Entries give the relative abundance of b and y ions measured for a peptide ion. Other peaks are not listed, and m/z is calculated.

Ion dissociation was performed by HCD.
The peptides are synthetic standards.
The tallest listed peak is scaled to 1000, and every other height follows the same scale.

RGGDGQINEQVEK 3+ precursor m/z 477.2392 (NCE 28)
147.113: 74 y1
193.593: 1 b4²⁺
214.130: 4 b2
222.104: 7 b5²⁺
252.145: 1 y4²⁺
271.151: 14 b3
276.155: 80 y2
286.133: 48 b6²⁺
316.666: 2 y5²⁺
342.675: 13 b7²⁺
373.688: 27 y6²⁺
375.224: 77 y3
386.178: 139 b4
399.696: 9 b8²⁺
430.230: 34 y7²⁺
443.200: 200 b5
464.218: 36 b9²⁺
503.282: 80 y4
528.247: 7 b10²⁺
571.258: 1000 b6
577.781: 12 b11²⁺
632.325: 156 y5
642.302: 22 b12²⁺
684.342: 101 b7
746.368: 481 y6
798.385: 20 b8
859.452: 115 y7
927.428: 8 b9
1055.486: 12 b10

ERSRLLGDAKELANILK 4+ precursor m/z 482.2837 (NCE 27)
147.113: 136 y1
260.197: 54 y2
265.146: 10 b4²⁺
336.226: 20 y6²⁺
373.281: 19 y3
376.216: 42 b10³⁺
391.228: 3 y11³⁺
400.747: 12 y7²⁺
406.741: 3 b7²⁺
419.230: 197 b11³⁺
456.925: 139 b12³⁺
464.254: 1000 b8²⁺
480.604: 42 b13³⁺
487.324: 62 y4
499.773: 217 b9²⁺
500.314: 428 y9²⁺
518.618: 52 b14³⁺
547.661: 50 y15³⁺
556.313: 136 b15³⁺
558.361: 166 y5
563.820: 266 b10²⁺
586.338: 16 y11²⁺
594.007: 63 b16³⁺
628.341: 57 b11²⁺
671.445: 127 y6
684.883: 17 b12²⁺
720.402: 12 b13²⁺
777.423: 24 b14²⁺
800.488: 111 y7
833.965: 27 b15²⁺

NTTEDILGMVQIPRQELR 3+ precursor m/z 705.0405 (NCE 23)
175.119: 29 y1
216.098: 456 b2
288.203: 43 y2
317.146: 24 b3
399.733: 69 y6²⁺
446.188: 41 b4
456.275: 87 y7²⁺
520.304: 38 y8²⁺
561.215: 78 b5
569.838: 94 y9²⁺
635.358: 111 y10²⁺
663.869: 1000 y11²⁺
674.299: 91 b6
720.411: 727 y12²⁺
776.953: 165 y13²⁺
787.383: 74 b7
834.467: 360 y14²⁺
898.988: 376 y15²⁺
949.512: 685 y16²⁺
1000.036: 28 y17²⁺
1202.572: 25 b11

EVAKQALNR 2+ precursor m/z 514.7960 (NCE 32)
175.119: 653 y1
229.118: 255 b2
289.162: 208 y2
365.222: 171 y6²⁺
402.246: 243 y3
473.283: 1000 y4

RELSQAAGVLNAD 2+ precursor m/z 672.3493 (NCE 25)
134.045: 17 y1
205.082: 146 y2
286.151: 14 b2
319.125: 262 y3
343.185: 9 b6²⁺
378.704: 27 b7²⁺
399.235: 50 b3
407.214: 149 b8²⁺
432.209: 246 y4
456.749: 397 b9²⁺
486.267: 28 b4
513.291: 220 b10²⁺
531.277: 15 y5
570.312: 160 b11²⁺
588.299: 72 y6
605.831: 1000 b12²⁺
614.326: 101 b5
659.336: 50 y7
685.363: 143 b6
730.373: 26 y8
756.400: 269 b7
813.421: 254 b8
858.432: 5 y9
912.490: 726 b9
945.464: 7 y10
1025.574: 353 b10
1058.548: 3 y11
1139.617: 84 b11

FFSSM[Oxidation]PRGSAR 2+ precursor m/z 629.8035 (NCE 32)
175.119: 1000 y1
246.156: 90 y2
295.144: 776 b2
322.185: 423 y6²⁺
333.188: 41 y3
382.176: 191 b3
390.210: 319 y4
439.219: 48 y8²⁺
482.735: 95 y9²⁺
556.269: 152 y10²⁺
616.244: 63 b5
643.363: 126 y6
869.397: 60 b7
1084.488: 218 b10

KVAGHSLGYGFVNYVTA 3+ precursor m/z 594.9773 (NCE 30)
191.103: 739 y2
228.171: 11 b2
247.148: 12 b5²⁺
290.171: 19 y3
290.664: 19 b6²⁺
299.208: 11 b3
347.206: 17 b7²⁺
356.229: 4 b4
375.716: 20 b8²⁺
453.234: 6 y4
457.248: 25 b9²⁺
485.759: 70 b10²⁺
493.288: 30 b5
559.293: 382 b11²⁺
580.320: 26 b6
608.827: 357 b12²⁺
665.849: 1000 b13²⁺
666.346: 687 y6
693.404: 36 b7
747.380: 484 b14²⁺
750.426: 24 b8
796.915: 79 b15²⁺
913.489: 33 b9
970.510: 29 b10
1117.579: 49 b11
1216.647: 38 b12
1330.690: 30 b13

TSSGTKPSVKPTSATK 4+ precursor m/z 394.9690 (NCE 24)
147.113: 70 y1
189.087: 226 b2
248.160: 35 y2
281.645: 4 b6²⁺
302.669: 299 y6²⁺
319.198: 18 y3
333.140: 13 b4
339.198: 134 y10³⁺
366.716: 64 y7²⁺
381.896: 17 y11³⁺
391.215: 3 b12³⁺
406.230: 51 y4
415.578: 19 y12³⁺
416.250: 17 y8²⁺
434.188: 4 b5
434.586: 208 y13³⁺
459.766: 51 y9²⁺
463.596: 1000 y14³⁺
487.269: 51 b10²⁺
492.607: 628 y15³⁺
507.277: 65 y5
508.293: 321 y10²⁺
535.796: 5 b11²⁺
572.340: 50 y11²⁺
586.320: 55 b12²⁺
604.330: 555 y6
622.864: 34 y12²⁺
629.836: 2 b13²⁺
651.375: 123 y13²⁺
665.354: 17 b14²⁺
694.891: 30 y14²⁺
732.425: 36 y7
831.493: 7 y8
918.525: 10 y9
1015.578: 24 y10

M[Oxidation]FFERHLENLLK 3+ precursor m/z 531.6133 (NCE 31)
147.113: 740 y1
244.166: 55 y4²⁺
260.197: 166 y2
295.111: 68 b2
365.229: 34 y6²⁺
373.281: 39 y3
432.695: 95 b6²⁺
433.758: 40 y7²⁺
442.180: 49 b3
487.324: 51 y4
511.809: 141 y8²⁺
553.758: 120 b8²⁺
576.330: 169 y9²⁺
610.779: 1000 b9²⁺
649.864: 839 y10²⁺
667.322: 473 b10²⁺
723.399: 372 y11²⁺
864.382: 83 b6

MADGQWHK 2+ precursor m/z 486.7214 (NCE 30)
147.113: 360 y1
203.085: 399 b2
284.172: 347 y2
318.112: 92 b3
328.169: 103 y5²⁺
385.683: 133 y6²⁺
421.201: 251 y7²⁺
470.251: 190 y3
598.310: 42 y4
655.331: 441 y5
770.358: 1000 y6
841.395: 953 y7

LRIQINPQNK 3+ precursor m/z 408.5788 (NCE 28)
147.113: 23 y1
243.637: 205 y4²⁺
256.171: 117 b4²⁺
261.156: 174 y2
270.192: 83 b2
300.659: 10 y5²⁺
312.713: 11 b5²⁺
357.201: 5 y6²⁺
369.735: 7 b6²⁺
383.277: 97 b3
389.214: 55 y3
418.261: 2 b7²⁺
486.267: 793 y4
511.335: 1000 b4
555.823: 19 y9²⁺
600.310: 151 y5
624.419: 272 b5
713.394: 26 y6
738.462: 102 b6

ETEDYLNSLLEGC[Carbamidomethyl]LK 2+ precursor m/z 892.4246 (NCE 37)
147.113: 174 y1
231.098: 234 b2
260.197: 213 y2
360.140: 23 b3
420.228: 276 y3
475.167: 129 b4
477.249: 1000 y4
606.292: 599 y5
638.230: 36 b5
719.376: 543 y6
832.460: 211 y7
919.492: 325 y8
1033.535: 470 y9
1146.619: 263 y10
1309.682: 62 y11
1424.709: 57 y12
1553.752: 20 y13

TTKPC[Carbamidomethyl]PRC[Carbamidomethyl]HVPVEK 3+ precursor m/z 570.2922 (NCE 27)
147.113: 60 y1
203.103: 70 b2
276.155: 55 y2
472.277: 136 y4
561.298: 37 y9²⁺
569.766: 25 b9²⁺
619.300: 114 b10²⁺
641.313: 25 y10²⁺
689.840: 1000 y11²⁺
717.361: 63 b12²⁺
753.887: 223 y12²⁺
781.882: 104 b13²⁺
804.411: 24 y13²⁺
1237.593: 22 b10

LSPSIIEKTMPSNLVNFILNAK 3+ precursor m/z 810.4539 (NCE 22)
147.113: 140 y1
201.123: 424 b2
218.150: 87 y2
298.176: 71 b3
332.193: 313 y3
385.208: 77 b4
445.277: 251 y4
459.774: 54 y8²⁺
485.284: 66 b9²⁺
498.292: 269 b5
558.361: 241 y5
611.376: 124 b6
665.380: 860 y12²⁺
699.869: 207 b13²⁺
705.429: 252 y6
730.900: 131 y13²⁺
740.419: 175 b7
756.411: 484 b14²⁺
805.945: 509 b15²⁺
819.472: 1000 y7
845.471: 95 y15²⁺
862.966: 83 b16²⁺
909.993: 221 y16²⁺
918.541: 597 y8
936.500: 99 b17²⁺
966.535: 474 y17²⁺
1023.077: 77 y18²⁺
1031.625: 115 y9
1066.593: 90 y19²⁺
1100.602: 314 b10
1115.119: 308 y20²⁺
1329.753: 170 y12